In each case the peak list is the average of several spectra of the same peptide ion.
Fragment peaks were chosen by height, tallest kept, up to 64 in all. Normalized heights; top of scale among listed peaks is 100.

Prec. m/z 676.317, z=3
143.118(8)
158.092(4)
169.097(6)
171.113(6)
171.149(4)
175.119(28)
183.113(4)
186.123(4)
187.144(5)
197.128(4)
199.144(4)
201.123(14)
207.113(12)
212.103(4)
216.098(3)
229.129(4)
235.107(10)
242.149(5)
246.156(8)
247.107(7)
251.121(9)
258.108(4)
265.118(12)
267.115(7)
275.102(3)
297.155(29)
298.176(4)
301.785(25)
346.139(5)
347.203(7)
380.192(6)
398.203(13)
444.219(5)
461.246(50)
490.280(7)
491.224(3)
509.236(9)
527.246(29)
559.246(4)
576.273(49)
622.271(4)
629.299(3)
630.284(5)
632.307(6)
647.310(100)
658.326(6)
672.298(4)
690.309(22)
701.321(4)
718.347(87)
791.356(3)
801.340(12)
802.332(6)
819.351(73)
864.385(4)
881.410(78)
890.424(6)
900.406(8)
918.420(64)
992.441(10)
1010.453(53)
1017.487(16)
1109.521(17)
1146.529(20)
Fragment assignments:
175.119	y1 +R
246.156	y2 +A
347.203	y3 +T
461.246	y4 +N
576.273	y5 +D
647.310	y6 +A
718.347	y7 +A
881.410	y8 +Y
1010.453	y9 +E
1109.521	y10 +V
169.097	b2 +PA
297.155	b3 +Q
398.203	b4 +T
527.246	b5 +E
690.309	b6 +Y
819.351	b7 +E
918.420	b8 +V
1017.487	b9 +V
1146.529	b10 +E
158.092	y1-NH3
229.129	y2-NH3
444.219	y4-NH3
559.246	y5-NH3
629.299	y6-H2O
630.284	y6-NH3
701.321	y7-NH3
864.385	y8-NH3
992.441	y9-H2O
380.192	b4-H2O
509.236	b5-H2O
672.298	b6-H2O
801.340	b7-H2O
802.332	b7-NH3
900.406	b8-H2O
791.356	a7
890.424	a8
171.149	int(VV-CO)
199.144	int(VV)
207.113	int(YA-CO)
216.098	int(NT)
235.107	int(YA)
258.108	int(AAD)
Leading candidate: PAQTEYEVVEYAADNTAR, probability 99%
PTMs: none
Chemical formula: C87H131N23O33
Theoretical neutral mass: 2025.9280 Da
Explained intensity: 85%
Bonds covered: 16 of 17
Order not fixed by the main ion series: P1-A2

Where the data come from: The sample originates from Escherichia coli. Fragmentation type: HCD.